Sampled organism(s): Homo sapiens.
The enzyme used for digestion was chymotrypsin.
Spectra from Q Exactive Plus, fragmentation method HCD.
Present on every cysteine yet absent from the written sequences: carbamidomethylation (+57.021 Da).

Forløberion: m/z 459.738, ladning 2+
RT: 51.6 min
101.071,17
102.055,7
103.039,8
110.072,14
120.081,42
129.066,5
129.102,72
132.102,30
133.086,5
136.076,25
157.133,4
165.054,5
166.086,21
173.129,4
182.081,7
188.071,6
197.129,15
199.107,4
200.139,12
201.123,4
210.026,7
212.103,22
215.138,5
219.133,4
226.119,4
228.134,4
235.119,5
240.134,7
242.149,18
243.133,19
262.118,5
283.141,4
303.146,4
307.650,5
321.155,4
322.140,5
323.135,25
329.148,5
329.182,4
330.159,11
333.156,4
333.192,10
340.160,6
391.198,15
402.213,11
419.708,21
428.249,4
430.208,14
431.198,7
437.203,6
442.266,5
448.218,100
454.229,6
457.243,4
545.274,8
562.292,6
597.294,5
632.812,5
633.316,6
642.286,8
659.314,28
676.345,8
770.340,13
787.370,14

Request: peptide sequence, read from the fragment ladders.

Precursor neutral mass is 917.461 Da (m/z 459.738, charge state 2+).

From a start of one proton (1.007), the b ions read from the N-terminal end:
b(n) 333.192: +332.185 = an open gap
b(n) 448.218: +115.026 = D
b(n) 545.274: +97.056 = P
b(n) 659.314: +114.040 = N
b(n) 787.370: +128.056 = Q
Beyond the last b ion, up to the whole peptide (MH+, less water): 113.09 = L/I

So far the sequence reads <gap 332.185>DPNQL, with masses in place of the unread parts. Each L may be isoleucine.

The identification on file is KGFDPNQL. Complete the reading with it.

KGF weighs 332.185, for the gap of 332.185.
Peptide mass: 917.461 Da (calculated).

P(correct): 99%
Matched peaks: 448.22 (b4), 120.08 (Imm-F), 132.10 (y1), 659.31 (b6), 212.10 (PN internal), 243.13 (y2-NH3), 242.15 (y2-H2O), 101.07 (Imm-Q), 430.21 (b4-H2O), 787.37 (b7), 770.34 (b7-NH3), 330.16 (b6++), 333.19 (b3), 642.29 (b6-NH3), 545.27 (b5), 340.16 (PNQ internal), 454.23 (y4-NH3), 321.16 (b6-H2O++)